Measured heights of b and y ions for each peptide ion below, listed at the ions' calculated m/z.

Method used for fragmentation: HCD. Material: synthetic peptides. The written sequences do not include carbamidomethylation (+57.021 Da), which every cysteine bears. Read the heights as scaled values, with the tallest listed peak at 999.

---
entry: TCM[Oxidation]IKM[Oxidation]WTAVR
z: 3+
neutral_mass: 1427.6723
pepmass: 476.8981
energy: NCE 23
mzs: [584.304, 664.320, 632.352, 262.086, 446.272, 345.224, 454.245, 510.787, 175.119, 390.197, 409.121, 522.205, 492.211, 779.387, 650.300, 399.171, 797.335, 274.187, 542.735]
intensities: [999, 400, 380, 370, 360, 350, 230, 170, 140, 140, 120, 110, 100, 100, 90, 40, 40, 30, 30]
annotation: ["y9^2+", "y10^2+", "y5", "b2", "y4", "y3", "y7^2+", "y8^2+", "y1", "y6^2+", "b3", "b4", "b7^2+", "y6", "b5", "b6^2+", "b6", "y2", "b8^2+"]

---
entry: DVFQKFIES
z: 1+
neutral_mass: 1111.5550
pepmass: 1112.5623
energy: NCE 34
mzs: [765.393, 362.171, 215.103, 490.230, 623.340, 878.477, 618.325, 1007.520, 751.398, 348.177, 898.467, 235.092]
intensities: [999, 549, 520, 338, 310, 239, 155, 70, 42, 28, 28, 14]
annotation: ["b6", "b3", "b2", "b4", "y5", "b7", "b5", "b8", "y6", "y3", "y7", "y2"]

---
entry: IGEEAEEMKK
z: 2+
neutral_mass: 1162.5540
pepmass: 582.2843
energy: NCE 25
mzs: [525.742, 1050.477, 497.232, 864.413, 735.371, 171.113, 993.456, 300.155, 147.113, 664.333, 429.198, 535.291, 406.248, 275.208, 1017.456, 758.320, 889.361, 432.710, 500.235, 629.278]
intensities: [999, 629, 400, 350, 320, 240, 230, 190, 170, 170, 140, 120, 110, 70, 70, 60, 60, 40, 40, 40]
annotation: ["y9^2+", "y9", "y8^2+", "y7", "y6", "b2", "y8", "b3", "y1", "y5", "b4", "y4", "y3", "y2", "b9", "b7", "b8", "y7^2+", "b5", "b6"]

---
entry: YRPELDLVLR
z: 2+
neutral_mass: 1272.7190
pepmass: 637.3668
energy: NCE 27
mzs: [954.562, 774.378, 500.355, 320.172, 175.119, 1099.615, 477.785, 986.531, 728.466, 546.267, 887.462, 615.382, 555.835, 288.203, 444.235, 857.509]
intensities: [999, 759, 729, 470, 310, 230, 220, 170, 140, 120, 100, 40, 30, 20, 20, 20]
annotation: ["y8", "b6", "y4", "b2", "y1", "b9", "y8^2+", "b8", "y6", "b4", "b7", "y5", "y9^2+", "y2", "b7^2+", "y7"]

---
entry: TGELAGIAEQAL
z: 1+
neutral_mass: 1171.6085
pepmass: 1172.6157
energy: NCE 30
mzs: [642.346, 401.203, 472.240, 529.262, 713.383, 288.119, 842.425]
intensities: [999, 749, 749, 559, 440, 260, 150]
annotation: ["b7", "b4", "b5", "b6", "b8", "b3", "b9"]

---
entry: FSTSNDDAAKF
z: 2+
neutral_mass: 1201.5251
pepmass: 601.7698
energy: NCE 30
mzs: [968.432, 1055.464, 235.108, 867.384, 294.181, 780.352, 166.086, 365.218, 436.255, 484.720, 666.309, 551.282, 519.230, 1037.453]
intensities: [999, 659, 649, 599, 470, 400, 260, 230, 190, 170, 170, 160, 90, 50]
annotation: ["y9", "y10", "b2", "y8", "y2", "y7", "y1", "y3", "y4", "y9^2+", "y6", "y5", "b10^2+", "b10"]

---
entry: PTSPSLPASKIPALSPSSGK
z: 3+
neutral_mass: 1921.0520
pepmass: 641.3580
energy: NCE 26
mzs: [843.457, 862.483, 818.967, 422.232, 540.308, 913.007, 670.383, 583.309, 966.525, 199.108, 475.251, 1079.609, 838.430, 956.541, 286.140, 562.283, 478.774, 675.367, 746.404, 1339.758, 751.398, 726.925, 770.441, 483.766]
intensities: [999, 430, 410, 330, 300, 190, 170, 120, 120, 110, 80, 80, 70, 70, 60, 60, 50, 50, 50, 50, 40, 30, 30, 20]
annotation: ["y9", "y18^2+", "y17^2+", "y9^2+", "b11^2+", "y19^2+", "y14^2+", "b6", "b10", "b2", "y5", "b11", "b9", "y10", "b3", "y6", "y10^2+", "y7", "y8", "y14", "b8", "y15^2+", "y16^2+", "b10^2+"]

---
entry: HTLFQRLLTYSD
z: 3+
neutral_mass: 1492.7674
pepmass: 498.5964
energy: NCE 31
mzs: [555.825, 627.325, 134.045, 221.077, 239.114, 505.301, 499.266, 637.356, 448.759, 392.217, 680.872, 352.198]
intensities: [999, 676, 646, 646, 352, 294, 264, 264, 235, 147, 147, 29]
annotation: ["b9^2+", "b5", "y1", "y2", "b2", "b8^2+", "b4", "b10^2+", "b7^2+", "b6^2+", "b11^2+", "b3"]

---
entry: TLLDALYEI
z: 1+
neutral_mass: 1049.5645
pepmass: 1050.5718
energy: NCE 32
mzs: [514.287, 215.139, 443.250, 328.223, 627.371]
intensities: [999, 981, 561, 333, 228]
annotation: ["b5", "b2", "b4", "b3", "b6"]